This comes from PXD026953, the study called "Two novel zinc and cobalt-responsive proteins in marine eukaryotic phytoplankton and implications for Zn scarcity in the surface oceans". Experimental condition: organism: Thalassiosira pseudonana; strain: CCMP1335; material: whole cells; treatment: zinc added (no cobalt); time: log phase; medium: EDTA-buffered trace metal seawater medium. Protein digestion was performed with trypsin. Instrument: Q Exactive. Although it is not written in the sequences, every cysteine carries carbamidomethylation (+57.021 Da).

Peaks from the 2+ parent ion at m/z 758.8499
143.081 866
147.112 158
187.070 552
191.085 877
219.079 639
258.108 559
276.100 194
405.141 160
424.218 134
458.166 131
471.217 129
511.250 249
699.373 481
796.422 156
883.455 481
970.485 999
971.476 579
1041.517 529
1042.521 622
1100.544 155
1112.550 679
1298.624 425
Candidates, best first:
  SMGEAASSTALSNYK, probability 99%
Modifications: none
Intensity explained: 86%
Bonds covered: 10 of 14
From protein: Heat shock protein belonging to the HSP70 family (HSP70_1, B8BQL0)
Residues: 46-60
Measured neutral mass: 1515.685 Da
Order not shown by the fragments: S1-M2, T9-L11, N13-Y14
Peak identities:
mz,ion
143.081,internal-AA
147.112,y1
187.070,internal-GE
191.085,a2
219.079,b2
258.108,internal-GEA
276.100,b3
405.141,b4
424.218,y3
458.166,b5-H2O
511.250,y4
796.422,y7
883.455,y8
970.485,y9
1041.517,y10
1042.521,y10 13C
1112.550,y11
1298.624,y13